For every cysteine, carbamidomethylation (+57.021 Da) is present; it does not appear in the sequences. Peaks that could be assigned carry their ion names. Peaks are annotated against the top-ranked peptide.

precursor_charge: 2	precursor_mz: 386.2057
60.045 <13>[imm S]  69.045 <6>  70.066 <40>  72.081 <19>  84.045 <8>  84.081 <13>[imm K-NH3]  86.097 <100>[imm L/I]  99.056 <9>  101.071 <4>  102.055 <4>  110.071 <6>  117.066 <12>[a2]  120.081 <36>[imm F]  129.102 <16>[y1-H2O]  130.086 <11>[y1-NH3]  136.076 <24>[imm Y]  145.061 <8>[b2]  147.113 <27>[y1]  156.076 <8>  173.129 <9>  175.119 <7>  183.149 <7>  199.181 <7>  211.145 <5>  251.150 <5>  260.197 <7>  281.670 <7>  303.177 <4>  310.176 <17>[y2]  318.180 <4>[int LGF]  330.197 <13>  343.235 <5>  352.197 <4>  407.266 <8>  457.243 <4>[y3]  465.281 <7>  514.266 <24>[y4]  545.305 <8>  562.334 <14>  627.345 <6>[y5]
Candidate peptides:
1. GSLGFYK, probability 0.99
Mods: none
Elemental formula: C37H54N8O10
Monoisotopic mass: 770.3963 Da
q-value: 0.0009
Species: Mus musculus
Measured neutral mass: 770.397 Da
Order not fixed by the main ion series: G1-S2

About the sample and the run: The specimen is from Mus musculus. Sample details: genotype: wild type. Protease for the digest: trypsin. Spectra were recorded on Q Exactive Plus using HCD fragmentation.